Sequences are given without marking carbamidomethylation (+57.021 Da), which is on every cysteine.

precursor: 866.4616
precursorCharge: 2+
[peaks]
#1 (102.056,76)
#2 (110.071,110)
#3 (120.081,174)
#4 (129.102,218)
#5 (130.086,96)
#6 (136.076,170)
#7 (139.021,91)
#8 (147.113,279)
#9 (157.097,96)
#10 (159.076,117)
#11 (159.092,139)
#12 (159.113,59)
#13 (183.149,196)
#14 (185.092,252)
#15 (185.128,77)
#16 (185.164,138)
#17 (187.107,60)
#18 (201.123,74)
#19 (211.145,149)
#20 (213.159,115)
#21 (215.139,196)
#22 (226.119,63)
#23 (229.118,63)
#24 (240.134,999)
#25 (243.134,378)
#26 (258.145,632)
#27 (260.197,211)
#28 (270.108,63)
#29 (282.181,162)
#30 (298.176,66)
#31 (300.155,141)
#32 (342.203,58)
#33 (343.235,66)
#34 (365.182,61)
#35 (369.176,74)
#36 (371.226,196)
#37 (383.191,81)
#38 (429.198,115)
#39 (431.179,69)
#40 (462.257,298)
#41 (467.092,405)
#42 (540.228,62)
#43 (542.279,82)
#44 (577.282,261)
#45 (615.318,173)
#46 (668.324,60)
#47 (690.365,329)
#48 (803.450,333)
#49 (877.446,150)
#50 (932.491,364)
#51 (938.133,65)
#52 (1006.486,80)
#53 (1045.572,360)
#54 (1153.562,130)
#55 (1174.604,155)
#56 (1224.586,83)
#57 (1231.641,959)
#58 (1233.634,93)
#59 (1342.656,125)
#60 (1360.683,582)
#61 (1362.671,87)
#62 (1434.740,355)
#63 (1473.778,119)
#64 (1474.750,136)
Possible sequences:
1) SPLPLAFEYVGWGPAK	95%
Error: +3.1 ppm
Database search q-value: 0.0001
Source protein: Cationic amino acid transporter 2 (slc7a2, Q5PR34)
Species: Danio rerio
Measured neutral mass: 1730.909 Da
Residues the ladder does not order: S1-P2, P4-L5, Y9-V10, G13-A15
Assigned peaks: [(102.06, "immonium E"), (120.08, "immonium F"), (129.10, "y1-H2O"), (130.09, "y1-NH3"), (136.08, "immonium Y"), (147.11, "y1"), (157.10, "a2"), (159.09, "immonium W"), (185.09, "b2"), (201.12, "y2-NH3"), (282.18, "int. PLA"), (298.18, "b3"), (577.28, "y10(2+)"), (615.32, "y6"), (877.45, "y8"), (1006.49, "y9"), (1153.56, "y10"), (1174.60, "b11"), (1224.59, "y11"), (1342.66, "b12-H2O"), (1360.68, "b12"), (1434.74, "y13")]
Likely interfering peptide: ASVLEGELEIIDSDIK [z=2] - b2 159.08, b3 258.15, y2 260.20, b4 371.23, y6 690.37, y7 803.45, y8 932.49, y9 1045.57

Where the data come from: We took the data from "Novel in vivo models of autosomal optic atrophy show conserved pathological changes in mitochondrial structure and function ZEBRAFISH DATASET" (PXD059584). Organism: Danio rerio. Recorded for this sample: material: larval heads. The enzyme used for digestion was trypsin. Acquisition was done on Q Exactive. Fragments with a clear isotope pattern were recalculated as singly charged ions.